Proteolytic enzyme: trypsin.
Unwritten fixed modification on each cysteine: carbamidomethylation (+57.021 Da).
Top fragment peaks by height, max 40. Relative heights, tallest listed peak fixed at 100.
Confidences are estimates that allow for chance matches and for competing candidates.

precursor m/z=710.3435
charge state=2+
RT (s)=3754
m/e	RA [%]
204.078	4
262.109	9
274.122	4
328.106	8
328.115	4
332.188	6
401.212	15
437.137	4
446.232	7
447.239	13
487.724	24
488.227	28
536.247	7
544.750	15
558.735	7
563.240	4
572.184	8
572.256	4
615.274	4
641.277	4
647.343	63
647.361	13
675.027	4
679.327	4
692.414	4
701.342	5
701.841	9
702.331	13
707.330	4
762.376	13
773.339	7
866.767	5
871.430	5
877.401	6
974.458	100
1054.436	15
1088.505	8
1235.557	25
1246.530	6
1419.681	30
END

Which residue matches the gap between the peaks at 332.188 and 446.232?
With a residue mass of 114.043, asparagine (N) matches the gap of 114.044.

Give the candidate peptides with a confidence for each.
AIFNPDDPFLDR 99%

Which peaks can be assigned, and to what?
332.19  b3
446.23  b4
487.72  y8++
488.23  y8++ M+1
536.25  y9-NH3++
544.75  y9++
641.28  b6-NH3
647.34  y5
701.34  precursor-H2O++
701.84  precursor-NH3++
762.38  y6
773.34  b7
877.40  y7
974.46  y8
1088.51  y9
1235.56  y10
1419.68  precursor

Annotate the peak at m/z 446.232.
That's b4 at m/z 446.232, in other words the first 4 residues (AIFN), charge 1+.

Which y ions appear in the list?
y5, y6, y7, y8, y9 and y10.

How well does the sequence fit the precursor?
Theory gives m/z 710.3488; the error is then -7.4 ppm.

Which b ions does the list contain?
b3, b4 and b7.